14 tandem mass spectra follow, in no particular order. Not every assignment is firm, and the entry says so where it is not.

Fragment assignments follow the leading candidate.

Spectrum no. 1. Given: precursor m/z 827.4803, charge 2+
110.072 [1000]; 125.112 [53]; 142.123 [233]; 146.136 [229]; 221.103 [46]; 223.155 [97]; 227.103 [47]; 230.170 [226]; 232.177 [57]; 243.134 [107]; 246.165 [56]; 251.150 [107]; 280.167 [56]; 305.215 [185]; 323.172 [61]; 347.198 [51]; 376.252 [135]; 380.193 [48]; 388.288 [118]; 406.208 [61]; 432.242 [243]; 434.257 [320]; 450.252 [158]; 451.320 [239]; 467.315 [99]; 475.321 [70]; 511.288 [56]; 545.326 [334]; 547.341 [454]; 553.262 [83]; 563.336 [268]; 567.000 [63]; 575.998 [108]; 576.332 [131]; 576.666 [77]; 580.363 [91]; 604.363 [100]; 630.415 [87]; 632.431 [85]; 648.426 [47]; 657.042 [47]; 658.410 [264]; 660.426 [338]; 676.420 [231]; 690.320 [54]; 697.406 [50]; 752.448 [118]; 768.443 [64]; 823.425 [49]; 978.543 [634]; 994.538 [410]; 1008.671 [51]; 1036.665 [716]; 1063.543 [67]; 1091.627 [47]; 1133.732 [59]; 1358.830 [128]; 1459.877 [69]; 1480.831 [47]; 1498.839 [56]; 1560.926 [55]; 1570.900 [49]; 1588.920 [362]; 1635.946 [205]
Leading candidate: none found

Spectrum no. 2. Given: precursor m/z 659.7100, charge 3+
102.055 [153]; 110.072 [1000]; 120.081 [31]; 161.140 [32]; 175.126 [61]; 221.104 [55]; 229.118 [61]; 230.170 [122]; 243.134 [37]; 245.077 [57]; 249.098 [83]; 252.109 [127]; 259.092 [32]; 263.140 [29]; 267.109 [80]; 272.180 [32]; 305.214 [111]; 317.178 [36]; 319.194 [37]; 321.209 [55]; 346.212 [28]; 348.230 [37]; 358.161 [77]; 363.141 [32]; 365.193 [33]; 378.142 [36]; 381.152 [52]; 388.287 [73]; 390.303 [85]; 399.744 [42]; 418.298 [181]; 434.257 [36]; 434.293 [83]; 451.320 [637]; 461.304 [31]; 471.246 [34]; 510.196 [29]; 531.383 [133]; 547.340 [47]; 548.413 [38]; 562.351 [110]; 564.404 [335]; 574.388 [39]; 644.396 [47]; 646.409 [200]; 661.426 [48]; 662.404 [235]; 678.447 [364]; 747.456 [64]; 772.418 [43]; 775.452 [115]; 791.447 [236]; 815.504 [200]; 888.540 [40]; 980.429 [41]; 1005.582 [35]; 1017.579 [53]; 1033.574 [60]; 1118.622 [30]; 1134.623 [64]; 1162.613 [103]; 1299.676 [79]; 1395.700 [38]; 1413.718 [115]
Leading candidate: no peptide assigned

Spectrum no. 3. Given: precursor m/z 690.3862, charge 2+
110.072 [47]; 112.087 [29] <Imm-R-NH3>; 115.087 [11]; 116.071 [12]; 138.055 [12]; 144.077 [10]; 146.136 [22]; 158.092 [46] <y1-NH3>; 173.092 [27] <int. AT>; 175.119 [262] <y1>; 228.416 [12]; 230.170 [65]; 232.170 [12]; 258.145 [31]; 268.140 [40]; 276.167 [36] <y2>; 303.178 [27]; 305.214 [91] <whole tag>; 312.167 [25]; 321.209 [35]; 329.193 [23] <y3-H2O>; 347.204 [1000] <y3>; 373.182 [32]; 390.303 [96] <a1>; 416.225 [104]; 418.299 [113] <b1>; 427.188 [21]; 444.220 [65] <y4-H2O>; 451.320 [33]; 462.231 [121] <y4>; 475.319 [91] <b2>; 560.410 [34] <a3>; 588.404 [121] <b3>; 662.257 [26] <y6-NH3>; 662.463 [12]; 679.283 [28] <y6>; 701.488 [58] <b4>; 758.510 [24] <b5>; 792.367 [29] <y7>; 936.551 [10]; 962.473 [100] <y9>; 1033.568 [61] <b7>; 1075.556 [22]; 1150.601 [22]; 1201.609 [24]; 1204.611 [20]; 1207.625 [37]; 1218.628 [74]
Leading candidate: (tmtpro)-IGLLGC(cam)N(deam)ATR
Probability correct: 0.99

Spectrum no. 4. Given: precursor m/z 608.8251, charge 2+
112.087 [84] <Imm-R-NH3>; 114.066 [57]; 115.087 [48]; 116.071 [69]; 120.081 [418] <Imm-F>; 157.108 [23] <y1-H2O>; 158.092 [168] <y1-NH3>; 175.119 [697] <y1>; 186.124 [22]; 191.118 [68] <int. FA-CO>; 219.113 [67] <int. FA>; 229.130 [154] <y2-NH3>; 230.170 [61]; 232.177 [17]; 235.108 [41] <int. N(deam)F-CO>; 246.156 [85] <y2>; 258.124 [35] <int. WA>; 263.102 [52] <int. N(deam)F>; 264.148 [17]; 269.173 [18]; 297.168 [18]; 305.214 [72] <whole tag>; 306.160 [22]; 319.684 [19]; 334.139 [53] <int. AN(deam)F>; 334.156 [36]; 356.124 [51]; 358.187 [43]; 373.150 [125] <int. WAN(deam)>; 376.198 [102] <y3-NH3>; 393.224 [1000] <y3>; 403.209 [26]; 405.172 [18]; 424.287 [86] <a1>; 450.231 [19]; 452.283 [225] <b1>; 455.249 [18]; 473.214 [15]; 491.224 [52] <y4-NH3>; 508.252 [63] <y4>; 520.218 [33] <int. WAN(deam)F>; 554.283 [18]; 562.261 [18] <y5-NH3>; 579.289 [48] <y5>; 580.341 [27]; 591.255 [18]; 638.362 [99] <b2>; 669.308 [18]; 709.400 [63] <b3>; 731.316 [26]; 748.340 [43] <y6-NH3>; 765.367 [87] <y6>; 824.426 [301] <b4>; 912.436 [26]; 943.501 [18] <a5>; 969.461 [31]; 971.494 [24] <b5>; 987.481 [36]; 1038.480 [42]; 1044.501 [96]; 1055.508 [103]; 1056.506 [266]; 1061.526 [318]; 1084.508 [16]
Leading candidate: (tmtpro)-FWAN(deam)FAR
Probability correct: 0.99

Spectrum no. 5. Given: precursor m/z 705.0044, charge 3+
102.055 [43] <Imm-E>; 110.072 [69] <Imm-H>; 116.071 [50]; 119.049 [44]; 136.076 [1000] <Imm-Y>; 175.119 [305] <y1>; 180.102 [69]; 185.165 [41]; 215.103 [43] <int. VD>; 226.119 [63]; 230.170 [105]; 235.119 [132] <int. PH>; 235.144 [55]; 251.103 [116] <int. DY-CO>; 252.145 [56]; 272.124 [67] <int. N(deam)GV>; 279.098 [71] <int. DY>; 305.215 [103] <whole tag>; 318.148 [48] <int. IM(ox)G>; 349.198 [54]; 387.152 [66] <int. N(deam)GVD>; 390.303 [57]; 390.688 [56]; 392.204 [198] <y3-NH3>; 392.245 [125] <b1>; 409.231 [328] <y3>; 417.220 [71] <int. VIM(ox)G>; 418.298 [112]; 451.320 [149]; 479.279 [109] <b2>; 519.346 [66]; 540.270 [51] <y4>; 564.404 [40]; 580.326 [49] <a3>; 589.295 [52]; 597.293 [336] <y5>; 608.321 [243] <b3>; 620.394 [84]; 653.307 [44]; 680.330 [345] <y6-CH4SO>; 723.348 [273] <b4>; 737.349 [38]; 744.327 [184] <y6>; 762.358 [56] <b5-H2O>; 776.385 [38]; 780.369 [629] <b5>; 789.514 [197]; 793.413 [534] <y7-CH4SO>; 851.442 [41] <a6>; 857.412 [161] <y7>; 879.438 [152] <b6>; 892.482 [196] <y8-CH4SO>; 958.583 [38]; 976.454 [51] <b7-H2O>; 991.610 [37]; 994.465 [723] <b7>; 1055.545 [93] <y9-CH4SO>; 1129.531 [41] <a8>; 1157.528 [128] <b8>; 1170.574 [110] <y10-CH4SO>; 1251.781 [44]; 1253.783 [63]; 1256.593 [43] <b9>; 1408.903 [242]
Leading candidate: (tmtpro)-SSEN(deam)GVDYVIM(ox)GMPHR
Probability correct: 0.99

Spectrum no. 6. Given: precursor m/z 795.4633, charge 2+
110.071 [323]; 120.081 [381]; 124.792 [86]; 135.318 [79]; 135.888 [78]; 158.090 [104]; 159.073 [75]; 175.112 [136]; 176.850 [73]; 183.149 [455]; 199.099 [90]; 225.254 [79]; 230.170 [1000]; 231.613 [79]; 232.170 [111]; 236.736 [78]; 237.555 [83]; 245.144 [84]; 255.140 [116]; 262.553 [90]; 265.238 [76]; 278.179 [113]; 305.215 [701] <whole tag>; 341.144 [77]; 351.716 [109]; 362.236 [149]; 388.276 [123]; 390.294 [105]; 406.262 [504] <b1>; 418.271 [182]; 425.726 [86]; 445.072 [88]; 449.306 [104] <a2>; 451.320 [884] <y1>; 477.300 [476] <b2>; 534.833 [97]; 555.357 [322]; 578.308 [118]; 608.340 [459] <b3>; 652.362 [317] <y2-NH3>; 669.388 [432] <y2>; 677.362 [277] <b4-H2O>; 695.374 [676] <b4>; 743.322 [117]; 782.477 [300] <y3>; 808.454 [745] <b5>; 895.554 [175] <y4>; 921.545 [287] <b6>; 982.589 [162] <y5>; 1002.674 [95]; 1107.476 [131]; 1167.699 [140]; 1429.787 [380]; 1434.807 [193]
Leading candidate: (tmtpro)-TAMSLLW(diox)K(tmtpro)
Probability correct: 0.90

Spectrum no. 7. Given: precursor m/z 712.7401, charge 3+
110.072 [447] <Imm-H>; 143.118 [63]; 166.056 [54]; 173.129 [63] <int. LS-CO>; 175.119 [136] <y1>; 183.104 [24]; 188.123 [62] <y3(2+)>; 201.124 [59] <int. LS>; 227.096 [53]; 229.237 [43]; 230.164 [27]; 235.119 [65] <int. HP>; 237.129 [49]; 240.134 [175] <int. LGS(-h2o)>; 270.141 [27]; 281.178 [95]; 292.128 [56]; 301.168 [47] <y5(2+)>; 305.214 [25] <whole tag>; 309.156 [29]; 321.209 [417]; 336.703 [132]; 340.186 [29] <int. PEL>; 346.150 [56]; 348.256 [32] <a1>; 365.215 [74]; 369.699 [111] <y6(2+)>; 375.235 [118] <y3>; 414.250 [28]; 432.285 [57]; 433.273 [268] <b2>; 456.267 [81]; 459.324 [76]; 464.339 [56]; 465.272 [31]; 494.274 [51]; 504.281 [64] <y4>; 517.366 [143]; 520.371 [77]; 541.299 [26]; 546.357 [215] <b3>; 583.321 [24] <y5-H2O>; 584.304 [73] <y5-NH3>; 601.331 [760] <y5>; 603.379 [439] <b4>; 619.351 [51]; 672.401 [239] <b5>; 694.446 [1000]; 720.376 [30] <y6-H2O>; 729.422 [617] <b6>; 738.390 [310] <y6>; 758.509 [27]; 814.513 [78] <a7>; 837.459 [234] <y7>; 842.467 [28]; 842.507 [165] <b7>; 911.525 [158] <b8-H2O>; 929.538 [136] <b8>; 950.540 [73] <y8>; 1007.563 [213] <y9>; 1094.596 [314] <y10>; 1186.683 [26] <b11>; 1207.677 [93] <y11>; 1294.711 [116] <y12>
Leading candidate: (tmtpro)-AGLGS(-h2o)GLSLSGLVHPELSR
Probability correct: 0.90

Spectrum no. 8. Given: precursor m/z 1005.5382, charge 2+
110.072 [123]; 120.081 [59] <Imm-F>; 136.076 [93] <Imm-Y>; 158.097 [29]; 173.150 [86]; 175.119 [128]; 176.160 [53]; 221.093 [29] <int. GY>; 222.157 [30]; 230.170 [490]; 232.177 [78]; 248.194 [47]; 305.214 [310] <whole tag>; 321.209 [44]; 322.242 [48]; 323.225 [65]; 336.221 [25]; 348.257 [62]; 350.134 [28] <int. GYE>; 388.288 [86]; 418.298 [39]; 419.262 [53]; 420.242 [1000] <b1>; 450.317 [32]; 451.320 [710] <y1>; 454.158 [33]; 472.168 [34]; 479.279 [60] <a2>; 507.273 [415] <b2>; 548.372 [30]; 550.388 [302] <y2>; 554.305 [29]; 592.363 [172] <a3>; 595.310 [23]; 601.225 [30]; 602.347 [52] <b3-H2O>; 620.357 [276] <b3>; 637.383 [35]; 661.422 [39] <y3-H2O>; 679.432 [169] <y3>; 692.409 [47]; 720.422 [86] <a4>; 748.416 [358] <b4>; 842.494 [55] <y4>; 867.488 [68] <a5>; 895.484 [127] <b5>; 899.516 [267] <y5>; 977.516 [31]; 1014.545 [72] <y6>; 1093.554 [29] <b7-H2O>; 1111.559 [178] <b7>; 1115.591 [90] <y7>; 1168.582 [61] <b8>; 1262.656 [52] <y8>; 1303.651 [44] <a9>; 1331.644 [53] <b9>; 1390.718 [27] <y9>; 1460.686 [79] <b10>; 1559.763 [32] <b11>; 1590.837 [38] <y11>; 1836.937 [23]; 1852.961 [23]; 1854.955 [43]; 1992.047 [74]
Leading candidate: (tmtpro)-N(deam)SIQFTDGYEVK(tmtpro)
Probability correct: 0.99

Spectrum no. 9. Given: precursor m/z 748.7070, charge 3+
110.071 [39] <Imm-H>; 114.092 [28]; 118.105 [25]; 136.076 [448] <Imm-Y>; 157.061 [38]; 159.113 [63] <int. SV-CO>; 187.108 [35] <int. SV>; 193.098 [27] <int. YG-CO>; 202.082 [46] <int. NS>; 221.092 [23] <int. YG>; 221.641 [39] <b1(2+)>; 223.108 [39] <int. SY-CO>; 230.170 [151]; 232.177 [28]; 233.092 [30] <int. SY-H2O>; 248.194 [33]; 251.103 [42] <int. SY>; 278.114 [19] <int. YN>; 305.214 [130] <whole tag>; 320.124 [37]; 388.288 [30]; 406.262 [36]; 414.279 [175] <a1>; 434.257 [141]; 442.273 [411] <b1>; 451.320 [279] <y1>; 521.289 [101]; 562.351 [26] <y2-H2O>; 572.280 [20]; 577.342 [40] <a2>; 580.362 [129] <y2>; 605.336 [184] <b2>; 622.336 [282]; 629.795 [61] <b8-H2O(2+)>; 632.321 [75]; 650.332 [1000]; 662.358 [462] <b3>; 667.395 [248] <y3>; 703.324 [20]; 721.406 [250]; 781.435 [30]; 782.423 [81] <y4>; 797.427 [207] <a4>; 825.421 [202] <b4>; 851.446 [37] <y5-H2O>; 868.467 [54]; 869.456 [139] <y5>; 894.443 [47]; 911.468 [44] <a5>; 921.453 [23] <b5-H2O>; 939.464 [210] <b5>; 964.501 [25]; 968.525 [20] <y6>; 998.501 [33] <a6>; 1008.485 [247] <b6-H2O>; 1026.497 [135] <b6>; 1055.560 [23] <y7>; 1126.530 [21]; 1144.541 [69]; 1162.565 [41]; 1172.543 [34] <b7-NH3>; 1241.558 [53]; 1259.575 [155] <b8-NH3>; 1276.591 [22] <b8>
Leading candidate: (tmtpro)-HYGYNSYSVSN(deam)SEK(tmtpro)
Probability correct: 0.98

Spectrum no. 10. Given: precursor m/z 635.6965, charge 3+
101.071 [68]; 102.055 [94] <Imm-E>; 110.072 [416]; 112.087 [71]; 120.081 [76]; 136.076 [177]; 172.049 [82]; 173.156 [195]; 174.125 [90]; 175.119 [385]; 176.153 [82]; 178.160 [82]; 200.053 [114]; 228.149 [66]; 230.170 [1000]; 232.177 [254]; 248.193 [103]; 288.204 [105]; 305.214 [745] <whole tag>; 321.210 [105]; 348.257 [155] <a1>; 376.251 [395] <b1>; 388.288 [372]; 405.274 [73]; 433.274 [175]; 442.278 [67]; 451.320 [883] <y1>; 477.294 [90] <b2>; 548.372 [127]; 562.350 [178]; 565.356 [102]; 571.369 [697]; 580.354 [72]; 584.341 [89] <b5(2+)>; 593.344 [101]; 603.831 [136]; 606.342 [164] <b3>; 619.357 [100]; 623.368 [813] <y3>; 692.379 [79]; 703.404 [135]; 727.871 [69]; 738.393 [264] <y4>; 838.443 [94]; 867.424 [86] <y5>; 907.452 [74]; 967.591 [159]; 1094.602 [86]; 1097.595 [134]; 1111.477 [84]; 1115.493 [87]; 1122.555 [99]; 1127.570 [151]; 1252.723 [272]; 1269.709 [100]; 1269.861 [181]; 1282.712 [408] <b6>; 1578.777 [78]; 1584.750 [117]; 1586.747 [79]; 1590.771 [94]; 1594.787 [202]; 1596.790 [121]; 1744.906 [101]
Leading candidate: (tmtpro)-ATEK(tmtpro)EN(deam)GDK(tmtpro)
Probability correct: 0.99

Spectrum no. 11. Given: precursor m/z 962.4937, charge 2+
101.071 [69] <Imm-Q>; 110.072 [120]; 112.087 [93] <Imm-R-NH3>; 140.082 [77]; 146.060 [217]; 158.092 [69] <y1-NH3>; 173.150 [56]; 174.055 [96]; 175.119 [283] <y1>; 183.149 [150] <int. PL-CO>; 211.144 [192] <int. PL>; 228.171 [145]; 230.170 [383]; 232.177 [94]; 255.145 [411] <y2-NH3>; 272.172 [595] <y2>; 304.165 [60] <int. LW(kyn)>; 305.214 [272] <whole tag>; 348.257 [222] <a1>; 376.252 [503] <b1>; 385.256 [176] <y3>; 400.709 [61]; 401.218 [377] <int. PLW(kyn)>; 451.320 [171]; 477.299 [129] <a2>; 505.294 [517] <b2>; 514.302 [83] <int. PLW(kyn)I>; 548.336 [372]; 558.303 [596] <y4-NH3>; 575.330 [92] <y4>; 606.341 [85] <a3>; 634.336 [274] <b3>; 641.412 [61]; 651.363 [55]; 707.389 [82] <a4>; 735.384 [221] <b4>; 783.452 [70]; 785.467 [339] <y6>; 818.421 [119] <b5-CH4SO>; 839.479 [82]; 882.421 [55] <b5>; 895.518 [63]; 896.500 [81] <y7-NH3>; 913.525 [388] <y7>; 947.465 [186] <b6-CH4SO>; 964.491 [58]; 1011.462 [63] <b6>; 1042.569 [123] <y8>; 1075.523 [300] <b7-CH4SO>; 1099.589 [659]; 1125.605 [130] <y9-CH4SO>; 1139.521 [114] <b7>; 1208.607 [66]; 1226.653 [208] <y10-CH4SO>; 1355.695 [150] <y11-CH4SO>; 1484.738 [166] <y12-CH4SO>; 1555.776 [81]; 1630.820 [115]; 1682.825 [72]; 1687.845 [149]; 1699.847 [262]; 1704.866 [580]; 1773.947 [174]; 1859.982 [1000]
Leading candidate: (tmtpro)-AEETM(ox)EQPLW(kyn)IPR
Probability correct: 0.90

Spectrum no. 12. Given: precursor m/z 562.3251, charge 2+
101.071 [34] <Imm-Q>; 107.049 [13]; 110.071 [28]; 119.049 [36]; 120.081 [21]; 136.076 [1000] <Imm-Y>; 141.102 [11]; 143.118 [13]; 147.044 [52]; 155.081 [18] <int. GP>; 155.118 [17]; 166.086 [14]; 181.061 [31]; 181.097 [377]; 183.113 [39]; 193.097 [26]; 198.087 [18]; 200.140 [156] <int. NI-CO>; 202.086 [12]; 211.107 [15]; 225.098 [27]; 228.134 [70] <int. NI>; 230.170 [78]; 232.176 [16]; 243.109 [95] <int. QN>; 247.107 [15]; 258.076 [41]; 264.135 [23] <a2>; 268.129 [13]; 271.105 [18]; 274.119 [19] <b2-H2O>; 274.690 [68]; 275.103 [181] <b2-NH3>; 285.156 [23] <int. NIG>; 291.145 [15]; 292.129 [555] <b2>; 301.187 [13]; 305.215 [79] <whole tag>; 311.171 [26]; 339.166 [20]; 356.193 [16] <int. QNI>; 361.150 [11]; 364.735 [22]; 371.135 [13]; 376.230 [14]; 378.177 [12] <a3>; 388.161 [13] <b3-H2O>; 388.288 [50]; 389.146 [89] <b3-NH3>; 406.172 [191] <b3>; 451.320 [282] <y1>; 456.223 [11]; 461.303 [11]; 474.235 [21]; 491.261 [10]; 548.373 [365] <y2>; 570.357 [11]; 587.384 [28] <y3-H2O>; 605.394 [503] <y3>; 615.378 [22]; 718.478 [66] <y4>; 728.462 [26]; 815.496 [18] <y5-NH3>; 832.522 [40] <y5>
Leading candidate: YQNIGPK(tmtpro)
Probability correct: 0.99

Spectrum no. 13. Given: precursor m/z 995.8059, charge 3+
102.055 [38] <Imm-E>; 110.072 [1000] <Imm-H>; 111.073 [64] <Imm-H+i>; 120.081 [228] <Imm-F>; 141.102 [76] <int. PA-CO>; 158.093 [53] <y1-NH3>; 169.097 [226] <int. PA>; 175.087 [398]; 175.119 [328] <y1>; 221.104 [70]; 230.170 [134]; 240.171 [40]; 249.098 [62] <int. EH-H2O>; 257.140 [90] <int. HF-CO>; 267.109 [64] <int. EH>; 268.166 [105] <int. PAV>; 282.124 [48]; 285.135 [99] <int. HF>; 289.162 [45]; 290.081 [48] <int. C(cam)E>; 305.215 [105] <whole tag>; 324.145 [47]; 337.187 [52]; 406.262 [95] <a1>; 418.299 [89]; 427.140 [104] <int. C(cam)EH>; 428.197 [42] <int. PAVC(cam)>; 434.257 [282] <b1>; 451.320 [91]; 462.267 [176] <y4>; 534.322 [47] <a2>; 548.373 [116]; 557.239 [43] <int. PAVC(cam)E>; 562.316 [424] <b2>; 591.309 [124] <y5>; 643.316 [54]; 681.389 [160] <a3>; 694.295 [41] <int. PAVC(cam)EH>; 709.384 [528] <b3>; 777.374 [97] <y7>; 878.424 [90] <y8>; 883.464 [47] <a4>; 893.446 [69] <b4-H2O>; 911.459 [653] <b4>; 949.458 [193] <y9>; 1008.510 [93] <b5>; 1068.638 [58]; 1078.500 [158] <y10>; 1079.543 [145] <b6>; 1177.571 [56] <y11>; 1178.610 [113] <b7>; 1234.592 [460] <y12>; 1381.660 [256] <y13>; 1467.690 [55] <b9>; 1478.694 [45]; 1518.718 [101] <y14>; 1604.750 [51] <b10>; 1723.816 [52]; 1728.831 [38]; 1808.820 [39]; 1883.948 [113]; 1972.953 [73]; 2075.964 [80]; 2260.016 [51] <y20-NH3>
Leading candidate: (tmtpro)-EQFW(ox)PAVC(cam)EHFGVEATGEESSIR
Probability correct: 0.90

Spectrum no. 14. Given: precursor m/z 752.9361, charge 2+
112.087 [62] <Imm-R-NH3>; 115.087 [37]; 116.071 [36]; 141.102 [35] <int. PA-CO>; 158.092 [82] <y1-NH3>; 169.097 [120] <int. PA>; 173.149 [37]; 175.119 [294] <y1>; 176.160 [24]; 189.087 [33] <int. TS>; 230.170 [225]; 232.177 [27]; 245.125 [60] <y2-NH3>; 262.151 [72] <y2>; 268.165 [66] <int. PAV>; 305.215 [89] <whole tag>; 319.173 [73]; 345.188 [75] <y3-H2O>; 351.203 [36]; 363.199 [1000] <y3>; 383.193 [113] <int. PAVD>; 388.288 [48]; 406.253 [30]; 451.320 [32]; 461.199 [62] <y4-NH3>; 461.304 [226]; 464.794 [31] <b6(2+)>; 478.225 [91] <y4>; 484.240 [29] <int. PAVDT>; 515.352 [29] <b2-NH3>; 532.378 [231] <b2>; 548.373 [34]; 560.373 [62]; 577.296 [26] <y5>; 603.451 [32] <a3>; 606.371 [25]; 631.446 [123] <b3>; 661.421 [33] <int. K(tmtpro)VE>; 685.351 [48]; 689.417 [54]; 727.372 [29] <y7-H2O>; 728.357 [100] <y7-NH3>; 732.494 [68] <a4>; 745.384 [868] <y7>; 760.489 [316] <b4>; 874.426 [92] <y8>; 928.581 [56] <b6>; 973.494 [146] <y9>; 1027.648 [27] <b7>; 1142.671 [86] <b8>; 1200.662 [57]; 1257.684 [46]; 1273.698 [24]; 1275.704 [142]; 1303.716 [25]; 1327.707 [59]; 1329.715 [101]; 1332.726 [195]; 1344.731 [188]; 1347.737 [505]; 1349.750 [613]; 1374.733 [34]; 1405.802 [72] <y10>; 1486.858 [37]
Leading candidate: VK(tmtpro)VEPAVDTSR
Probability correct: 0.99

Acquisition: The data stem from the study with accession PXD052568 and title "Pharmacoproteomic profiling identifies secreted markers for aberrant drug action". The sample analysed here came from Homo sapiens. Proteins were proteolysed with trypsin.